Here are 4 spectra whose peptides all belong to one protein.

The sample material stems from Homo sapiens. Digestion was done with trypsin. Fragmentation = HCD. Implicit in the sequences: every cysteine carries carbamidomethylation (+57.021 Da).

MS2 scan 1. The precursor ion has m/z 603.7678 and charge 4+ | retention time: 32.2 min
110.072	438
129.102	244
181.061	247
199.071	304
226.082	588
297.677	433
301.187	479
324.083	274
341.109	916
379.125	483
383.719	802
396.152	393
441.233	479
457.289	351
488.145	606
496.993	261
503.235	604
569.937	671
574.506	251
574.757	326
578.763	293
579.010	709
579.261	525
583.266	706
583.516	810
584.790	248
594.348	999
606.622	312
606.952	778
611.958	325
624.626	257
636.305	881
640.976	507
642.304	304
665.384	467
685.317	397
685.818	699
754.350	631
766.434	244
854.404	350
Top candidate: ENDM[Oxidation]AQSLHSDTADDTAHRPGK
Reliability: 0.99
Lower-ranked matches: -
Ion assignments: 110.072 (Imm-H), 129.102 (y(1)-H2O), 226.082 (b(2)-H2O), 297.677 (y(5)^2), 301.187 (y(3)), 341.109 (b(3)-H2O), 383.719 (y(7)^2), 441.233 (y(8)^2), 457.289 (y(4)), 488.145 (b(4)-H2O), 503.235 (y(14)^3), 569.937 (y(16)^3), 584.790 (y(11)^2), 594.348 (y(5)), 636.305 (y(18)^3), 642.304 (y(12)^2), 665.384 (y(6)), 685.317 (y(19)^3), 685.818 (y(13)^2), 754.350 (y(14)^2), 766.434 (y(7)), 854.404 (y(16)^2)

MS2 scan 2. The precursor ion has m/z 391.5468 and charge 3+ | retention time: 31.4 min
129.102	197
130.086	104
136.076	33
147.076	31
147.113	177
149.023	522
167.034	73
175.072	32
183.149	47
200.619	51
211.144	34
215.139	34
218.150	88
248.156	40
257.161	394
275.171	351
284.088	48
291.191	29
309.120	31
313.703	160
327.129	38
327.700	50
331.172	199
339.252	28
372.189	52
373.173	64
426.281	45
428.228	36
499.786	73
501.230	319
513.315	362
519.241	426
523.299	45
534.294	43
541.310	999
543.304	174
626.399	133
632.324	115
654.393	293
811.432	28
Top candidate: SSRPLLEN[Deamidated]GAK
Reliability: 0.99
Lower-ranked matches: -
Ion assignments: 129.102 (y(1)-H2O), 130.086 (y(1)-NH3), 147.076 (a(2)), 147.113 (y(1)), 175.072 (b(2)), 183.149 (int(PL-CO)), 211.144 (int(PL)), 218.150 (y(2)), 257.161 (y(3)-H2O), 275.171 (y(3)), 327.700 (b(6)^2), 331.172 (b(3)), 372.189 (y(4)-H2O), 373.173 (y(4)-NH3), 428.228 (b(4)), 499.786 (y(9)^2), 501.230 (y(5)-H2O), 513.315 (a(5)), 519.241 (y(5)), 523.299 (b(5)-H2O), 534.294 (y(10)-H2O^2), 541.310 (b(5)), 543.304 (y(10)^2), 626.399 (a(6)), 632.324 (y(6)), 654.393 (b(6))

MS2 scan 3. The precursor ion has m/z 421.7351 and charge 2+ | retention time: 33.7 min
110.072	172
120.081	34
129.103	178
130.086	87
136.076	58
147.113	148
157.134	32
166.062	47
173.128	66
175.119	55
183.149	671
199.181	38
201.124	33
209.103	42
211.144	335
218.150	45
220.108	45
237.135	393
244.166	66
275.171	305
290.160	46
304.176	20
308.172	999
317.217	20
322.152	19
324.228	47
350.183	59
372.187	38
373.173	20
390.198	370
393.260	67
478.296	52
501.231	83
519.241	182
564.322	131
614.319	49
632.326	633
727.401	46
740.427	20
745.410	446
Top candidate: PLLEN[Deamidated]GAK
Reliability: 0.99
Lower-ranked matches: -
Ion assignments: 129.103 (y(1)-H2O), 130.086 (y(1)-NH3), 147.113 (y(1)), 183.149 (a(2)), 201.124 (y(2)-NH3), 211.144 (b(2)), 218.150 (y(2)), 275.171 (y(3)), 324.228 (b(3)), 372.187 (y(4)-H2O), 373.173 (y(4)-NH3), 390.198 (y(4)), 501.231 (y(5)-H2O), 519.241 (y(5)), 614.319 (y(6)-H2O), 632.326 (y(6)), 727.401 (y(7)-H2O), 745.410 (y(7))

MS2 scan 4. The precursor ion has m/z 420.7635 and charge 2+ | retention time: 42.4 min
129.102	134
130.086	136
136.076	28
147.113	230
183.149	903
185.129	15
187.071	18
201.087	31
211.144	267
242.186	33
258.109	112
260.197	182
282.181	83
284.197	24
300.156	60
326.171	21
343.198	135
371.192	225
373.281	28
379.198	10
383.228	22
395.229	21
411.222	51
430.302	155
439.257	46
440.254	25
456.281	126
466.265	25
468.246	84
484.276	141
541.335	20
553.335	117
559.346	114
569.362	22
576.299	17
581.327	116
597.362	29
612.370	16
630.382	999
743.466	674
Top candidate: PLAEGLIK
Reliability: 0.99
Lower-ranked matches: -
Ion assignments: 129.102 (y(1)-H2O), 130.086 (y(1)-NH3), 147.113 (y(1)), 183.149 (a(2)), 185.129 (int(LA)), 187.071 (int(EG)), 201.087 (int(AE)), 211.144 (b(2)), 242.186 (y(2)-H2O), 258.109 (int(AEG)), 260.197 (y(2)), 282.181 (b(3)), 284.197 (int(GLI)), 300.156 (int(EGL)), 371.192 (int(LAEG)), 373.281 (y(3)), 383.228 (a(4)), 411.222 (b(4)), 430.302 (y(4)), 440.254 (a(5)), 468.246 (b(5)), 541.335 (y(5)-H2O), 553.335 (a(6)), 559.346 (y(5)), 581.327 (b(6)), 612.370 (y(6)-H2O), 630.382 (y(6)), 743.466 (y(7))

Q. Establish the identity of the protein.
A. NUAK family SNF1-like kinase 2 (NUAK2, Q9H093).

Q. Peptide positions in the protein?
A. PLAEGLIK (22-29), SSRPLLENGAK (339-349), PLLENGAK (342-349), ENDMAQSLHSDTADDTAHRPGK (380-401).

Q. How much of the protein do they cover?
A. 41 of 628 residues (7%).